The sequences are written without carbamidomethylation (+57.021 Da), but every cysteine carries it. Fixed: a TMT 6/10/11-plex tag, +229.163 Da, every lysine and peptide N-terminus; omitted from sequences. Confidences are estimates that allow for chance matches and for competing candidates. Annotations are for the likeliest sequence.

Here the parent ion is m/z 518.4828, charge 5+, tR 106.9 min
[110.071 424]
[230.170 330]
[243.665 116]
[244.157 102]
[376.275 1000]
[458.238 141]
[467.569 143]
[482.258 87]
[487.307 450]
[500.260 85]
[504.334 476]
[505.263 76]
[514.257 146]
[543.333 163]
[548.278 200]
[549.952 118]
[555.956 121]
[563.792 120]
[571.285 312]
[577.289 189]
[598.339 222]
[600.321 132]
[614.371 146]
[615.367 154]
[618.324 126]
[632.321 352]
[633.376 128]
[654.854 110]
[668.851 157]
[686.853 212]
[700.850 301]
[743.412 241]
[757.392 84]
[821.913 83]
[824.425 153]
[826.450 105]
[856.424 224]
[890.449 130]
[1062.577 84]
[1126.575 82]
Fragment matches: y1 +K (376.275), y2 +Q (504.334), y3 +E (633.376), b3 +LAE (543.333), b4 +A (614.371), b5 +E (743.412), b6 +M[Oxidation] (890.449), b7 2+ +H (514.257), b8 +V (1126.575), b8 2+ (563.792), b9 2+ +H (632.321), b10 2+ +H (700.850), b10 3+ (467.569), b11 2+ +L (757.392), b11 3+ (505.263), b12 2+ +E (821.913), b12 3+ (548.278), b13 3+ +S (577.289), y2-NH3 (487.307), y2-NH3 2+ (244.157), y3-H2O (615.367), b6-CH4SO (826.450), b8-CH4SO (1062.577), b13-H2O 2+ (856.424), imm(H) (110.071), cleaved tag (230.170)
Candidate: LAEAEM[Oxidation]HVHHLESLLEQK
Probability correct: 0.99
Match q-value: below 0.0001
From protein: ELKS/Rab6-interacting/CAST family member 1 (Erc1, Q99MI1)
Residues: 336-353
Residues whose order the peaks leave open: L1-E3

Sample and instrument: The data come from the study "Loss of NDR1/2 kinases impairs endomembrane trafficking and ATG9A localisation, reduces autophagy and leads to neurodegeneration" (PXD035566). This one is from Mus musculus. Conditions of this sample: strain: C57BL/6J background; material: hippocampus; time: postnatal day 20; extract: total proteome (phospho-enrichment flow-through), high-pH reversed-phase fraction; tmt mix: 5 control and 5 Ndr1/2 double knockout hippocampi; fraction: high-pH fraction 4. Proteins were subjected to digestion with trypsin. Note that the data were acquired on Orbitrap Eclipse with HCD fragmentation.